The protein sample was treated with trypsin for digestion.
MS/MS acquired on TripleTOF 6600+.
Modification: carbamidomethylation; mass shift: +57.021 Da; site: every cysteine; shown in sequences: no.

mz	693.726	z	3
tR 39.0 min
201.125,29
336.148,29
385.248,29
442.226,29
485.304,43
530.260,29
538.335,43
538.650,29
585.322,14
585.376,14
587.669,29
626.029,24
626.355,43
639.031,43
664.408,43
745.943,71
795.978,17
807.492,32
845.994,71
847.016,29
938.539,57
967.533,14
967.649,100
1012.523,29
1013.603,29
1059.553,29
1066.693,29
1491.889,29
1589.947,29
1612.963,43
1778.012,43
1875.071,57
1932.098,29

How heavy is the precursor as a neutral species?
2078.156 Da = 3 × (m/z − 1.00728).

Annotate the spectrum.
y3 (385.248); y9 (1066.693); y11²⁺ (664.408); y12²⁺ (745.943); y13 (1589.947); y14²⁺ (845.994); y15 (1778.012); y16 (1875.071); y17 (1932.098)

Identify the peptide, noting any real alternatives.
FGPSTVYNFVLLDKLIPR [99%]

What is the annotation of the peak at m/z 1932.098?
m/z: 1932.098 | Ion: y17 | Description: the last 17 residues (GPSTVYNFVLLDKLIPR), charge 1+

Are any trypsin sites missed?
1 in total, after K14.